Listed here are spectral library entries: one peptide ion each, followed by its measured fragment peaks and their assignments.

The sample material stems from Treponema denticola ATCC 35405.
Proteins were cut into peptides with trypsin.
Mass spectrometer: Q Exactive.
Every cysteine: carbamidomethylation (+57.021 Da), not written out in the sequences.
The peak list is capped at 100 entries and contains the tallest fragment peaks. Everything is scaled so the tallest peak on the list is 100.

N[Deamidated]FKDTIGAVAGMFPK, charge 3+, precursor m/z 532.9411
{120.081, 88} immonium F
{128.106, 5}
{129.066, 2}
{129.102, 81} y1-H2O
{130.086, 27} y1-NH3
{136.076, 10}
{141.102, 5}
{143.118, 13}
{147.113, 45} y1
{159.092, 6}
{162.091, 3}
{171.113, 8}
{175.119, 9}
{183.112, 3}
{185.092, 13}
{187.144, 9}
{197.129, 2}
{197.165, 7}
{199.180, 15}
{203.118, 5}
{212.139, 3}
{213.087, 38}
{215.138, 9}
{217.098, 3}
{217.134, 5}
{226.120, 3}
{226.154, 19} y2-H2O
{227.176, 18}
{228.134, 7} internal-GAV
{230.149, 14}
{233.164, 8}
{235.107, 23} a2
{237.159, 3}
{240.134, 2}
{243.134, 7}
{244.128, 6}
{244.165, 100} y2
{249.123, 3}
{251.121, 6}
{252.171, 6}
{260.106, 13} internal-AGM
{260.142, 3}
{261.159, 7}
{263.102, 11} b2
{270.181, 12}
{277.117, 13}
{278.152, 19}
{281.188, 5}
{308.198, 5}
{309.158, 3}
{314.150, 5}
{325.224, 14}
{332.160, 3}
{338.244, 2}
{343.233, 12}
{345.176, 2} internal-KDT
{355.271, 12}
{360.156, 10}
{372.189, 4}
{375.199, 2}
{379.180, 3}
{383.265, 22}
{390.202, 12}
{391.239, 16}
{392.145, 13}
{411.298, 6}
{425.221, 15}
{428.323, 6}
{443.193, 5}
{456.318, 26}
{468.354, 5}
{489.198, 13} b4-NH3
{496.350, 5}
{505.230, 7}
{506.225, 10} b4
{514.254, 3}
{515.282, 3}
{522.274, 2} y4
{538.305, 6}
{539.308, 6}
{563.246, 2}
{569.402, 8}
{574.289, 3}
{579.294, 29} y5
{586.320, 6}
{589.263, 5} b5-H2O
{602.285, 6}
{607.272, 8} b5
{650.332, 35} y6
{664.294, 2}
{667.349, 6}
{717.326, 3}
{749.391, 6}
{751.398, 3}
{777.376, 10} b7
{814.417, 7}
{830.408, 5} b8-H2O
{848.415, 11} b8
{877.464, 3} y9
{929.446, 9}
Probability: 0.98

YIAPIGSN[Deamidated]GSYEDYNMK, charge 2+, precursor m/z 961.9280
{120.080, 4}
{129.102, 24} y1-H2O
{130.086, 13} y1-NH3
{136.076, 77} immonium Y
{138.054, 4}
{141.102, 19} internal-AP-CO
{145.060, 3} internal-GS
{147.113, 24} y1
{159.076, 3}
{159.091, 14}
{169.097, 28} internal-AP
{171.076, 4}
{171.112, 3} internal-IG
{175.118, 4}
{183.149, 98} internal-PI-CO
{186.123, 3}
{201.123, 3}
{211.144, 26} internal-PI
{212.103, 4}
{223.107, 3} internal-SY-CO
{227.102, 4}
{244.165, 5}
{245.128, 3}
{248.161, 5}
{249.160, 100} a2
{251.101, 5} internal-SY
{254.186, 4}
{258.144, 4} internal-IGS
{260.142, 4} y2-H2O
{268.165, 17} internal-PIG
{274.101, 3}
{277.155, 49} b2
{278.113, 8} internal-YN
{278.152, 21} y2
{282.181, 6} internal-IAP
{293.112, 4} internal-YE
{294.180, 3}
{310.176, 7}
{312.154, 3}
{330.180, 3} b3-H2O
{333.167, 5}
{337.187, 7}
{339.202, 9} internal-APIG
{340.148, 3}
{345.215, 4}
{347.172, 3}
{348.193, 9} b3
{351.177, 6}
{355.198, 7} internal-PIGS
{373.207, 8}
{375.169, 11} y3-NH3
{391.234, 14}
{392.197, 22} y3
{393.142, 6} internal-DYN
{405.141, 3}
{408.138, 4} internal-YED
{426.234, 3}
{434.239, 4}
{445.244, 4} b4
{452.212, 4}
{470.225, 13} internal-PIGSN[Deamidated]
{476.216, 3}
{505.274, 4}
{510.222, 6}
{533.241, 3}
{538.232, 3} y4-NH3
{541.257, 4}
{552.192, 4}
{555.260, 36} y4
{646.382, 4}
{653.250, 3}
{667.215, 5}
{670.287, 23} y5
{719.375, 8}
{744.797, 3}
{788.336, 7} y14²⁺
{799.328, 14} y6
{811.261, 6}
{906.374, 3}
{943.460, 7} b10-H2O
{1021.417, 8}
{1049.423, 9} y8
{1088.403, 4}
{1092.449, 4}
{1106.446, 41} y9
{1117.594, 7}
{1200.492, 4}
{1201.451, 3}
{1203.459, 4} y10-H2O
{1204.443, 4} y10-NH3
{1221.472, 25} y10
{1298.510, 3}
{1308.504, 13} y11
{1347.514, 9} y12-H2O
{1348.500, 5} y12-NH3
{1363.639, 3}
{1365.525, 46} y12
{1478.609, 11} y13
{1575.653, 10} y14
{1646.677, 3}
Probability: 0.99

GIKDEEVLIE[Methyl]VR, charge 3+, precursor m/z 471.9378
{120.081, 36}
{127.086, 6}
{129.102, 76}
{130.086, 17}
{130.096, 3}
{136.066, 2}
{136.076, 45}
{139.123, 2}
{142.097, 8}
{143.118, 20} a2
{147.113, 29}
{157.109, 3} y1-H2O
{157.133, 5}
{158.092, 26} y1-NH3
{159.092, 3}
{167.118, 7}
{169.134, 11}
{171.112, 3} b2
{175.104, 2}
{175.119, 75} y1
{183.113, 7}
{183.149, 6}
{185.129, 39}
{185.165, 8}
{193.084, 2}
{193.099, 2}
{195.113, 22}
{197.128, 18}
{197.165, 3}
{199.071, 2}
{199.181, 28}
{201.123, 9}
{204.135, 3}
{210.112, 11}
{211.180, 7}
{212.139, 3}
{213.124, 18}
{213.160, 9}
{215.102, 11}
{215.139, 19}
{217.082, 6}
{225.123, 8}
{226.119, 7}
{227.102, 3}
{227.176, 13}
{229.131, 6}
{229.155, 16}
{235.144, 13}
{240.135, 3}
{243.098, 8}
{243.134, 13}
{244.129, 19}
{245.077, 10}
{246.156, 36}
{246.179, 4}
{253.118, 7}
{257.158, 15} y2-NH3
{258.144, 3}
{260.196, 14}
{274.188, 17} y2
{289.161, 3}
{314.167, 2}
{324.156, 11}
{340.156, 2}
{342.165, 6}
{355.160, 6} internal-KDE-H2O
{356.219, 2} internal-IE[Methyl]V
{357.217, 3}
{358.174, 6}
{370.234, 7} internal-LIE[Methyl]
{373.173, 6} internal-KDE
{374.119, 16} internal-DEE
{375.197, 5}
{382.208, 11}
{385.218, 2}
{396.223, 3} b4-H2O
{399.236, 5} y3-H2O
{400.222, 6} y3-NH3
{402.246, 6}
{414.233, 8} b4
{417.246, 71} y3
{484.206, 6}
{488.282, 20}
{502.213, 16} internal-KDEE
{513.306, 6} y4-NH3
{515.329, 6}
{530.330, 100} y4
{543.280, 7} b5
{601.282, 8}
{601.368, 23}
{643.414, 59} y5
{644.323, 2} a6
{654.310, 6} b6-H2O
{672.319, 20} b6
{712.398, 3}
{730.410, 24}
{742.478, 6} y6
{753.375, 2} b7-H2O
{771.390, 9} b7
{817.436, 3}
Probability: 0.90

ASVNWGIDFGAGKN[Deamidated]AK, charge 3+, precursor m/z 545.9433
{120.081, 84} immonium F
{129.102, 100} y1-H2O
{130.065, 26}
{130.086, 28} y1-NH3
{131.081, 12} a2
{132.081, 10}
{136.076, 10}
{141.066, 4} b2-H2O
{141.102, 15}
{143.118, 18}
{147.113, 36} y1
{157.097, 4}
{157.134, 46}
{159.077, 14} b2
{159.092, 49} immonium W
{159.112, 17}
{169.076, 4}
{169.097, 16}
{170.059, 8}
{171.113, 8}
{171.148, 3}
{173.128, 4}
{175.120, 8}
{182.045, 4}
{183.113, 3}
{185.128, 6}
{186.123, 20}
{187.108, 6}
{191.118, 5}
{195.113, 5}
{199.071, 3}
{201.123, 10} y2-NH3
{205.097, 5}
{214.119, 9}
{217.098, 4}
{218.150, 28} y2
{219.150, 4}
{226.118, 25}
{227.082, 4}
{229.118, 5}
{235.108, 76}
{238.118, 6}
{240.134, 20} b3-H2O
{242.150, 5}
{242.186, 4}
{244.110, 7}
{245.092, 4}
{256.107, 4}
{256.130, 4}
{260.197, 16}
{263.070, 6}
{263.102, 28}
{273.135, 21}
{284.102, 4}
{286.139, 7} internal-GID
{289.154, 4}
{299.700, 8}
{301.126, 11}
{311.207, 21}
{313.150, 6}
{314.183, 3} internal-GAGK
{315.167, 3} y7-NH3²⁺
{320.124, 6} internal-DFG
{332.126, 6}
{333.177, 20} y3
{339.203, 24}
{357.218, 8}
{358.147, 7}
{360.119, 4}
{372.189, 7} b4
{397.215, 3} y8²⁺
{398.239, 5}
{408.223, 4}
{426.236, 7}
{429.210, 9}
{430.302, 11}
{442.265, 12}
{448.181, 3}
{452.287, 5}
{454.727, 4} y9²⁺
{461.259, 5}
{501.341, 7}
{504.278, 5}
{518.295, 8} y5
{539.780, 6} y11²⁺
{541.335, 6}
{558.269, 4} b5
{576.277, 9}
{589.328, 5} y6
{598.392, 29}
{619.311, 11}
{646.353, 16} y7
{685.426, 12}
{691.303, 8}
{766.345, 4}
{793.419, 12} y8
{803.433, 6}
{861.412, 8}
{908.446, 14} y9
{1078.553, 11} y11
Probability: 0.99